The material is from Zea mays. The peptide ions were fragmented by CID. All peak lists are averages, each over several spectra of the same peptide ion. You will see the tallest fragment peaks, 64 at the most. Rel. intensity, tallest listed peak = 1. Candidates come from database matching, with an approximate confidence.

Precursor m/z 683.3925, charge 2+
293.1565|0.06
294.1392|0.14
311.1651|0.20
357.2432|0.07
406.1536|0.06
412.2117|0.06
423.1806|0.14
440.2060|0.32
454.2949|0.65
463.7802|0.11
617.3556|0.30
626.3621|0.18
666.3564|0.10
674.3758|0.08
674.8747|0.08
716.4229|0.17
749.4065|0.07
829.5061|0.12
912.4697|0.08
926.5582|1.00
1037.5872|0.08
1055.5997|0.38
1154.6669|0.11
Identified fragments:
y3+: 357.2432
y4+: 454.2949
y5+: 617.3556
y6+: 716.4229
y7+: 829.5061
y8+: 926.5582
y8++: 463.7802
y9+: 1055.5997
y10+: 1154.6669
y11++: 626.3621
b3+: 311.1651
b4+: 440.2060
b7+: 749.4065
b8+: 912.4697
y9-H2O+: 1037.5872
b3-H2O+: 293.1565
b3-NH3+: 294.1392
b4-NH3+: 423.1806
a4+: 412.2117
precursor-H2O++: 674.3758
precursor-NH3++: 674.8747
Peptide candidates: {"NPVEPIVYPPLK": "secure, 99%"}
Mods: none
Calculated monoisotopic mass: 1364.7704 Da
Residues the ladder does not order: P10-K12